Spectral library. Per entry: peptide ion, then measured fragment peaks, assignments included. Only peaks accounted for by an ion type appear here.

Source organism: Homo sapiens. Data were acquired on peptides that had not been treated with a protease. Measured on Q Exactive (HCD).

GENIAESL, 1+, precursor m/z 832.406
peak 86.097 I=61 [imm(L/I)]
peak 87.056 I=22 [imm(N)]
peak 102.055 I=12 [imm(E)]
peak 132.102 I=13 [y1+]
peak 187.071 I=26 [b2+]
peak 219.134 I=17 [y2+]
peak 288.119 I=17 [int. AES]
peak 299.172 I=12 [int. NIA]
peak 301.114 I=100 [b3+]
peak 386.203 I=62 [a4+]
peak 401.204 I=14 [y4-H2O+]
peak 414.198 I=41 [b4+]
peak 457.241 I=22 [a5+]
peak 468.207 I=22 [b5-NH3+]
peak 485.236 I=36 [b5+]
peak 586.282 I=17 [a6+]
peak 597.250 I=14 [b6-NH3+]
peak 614.277 I=37 [b6+]
peak 701.311 I=10 [b7+]
Confidence: 90%
Not ruled out: NLADAESL (5%)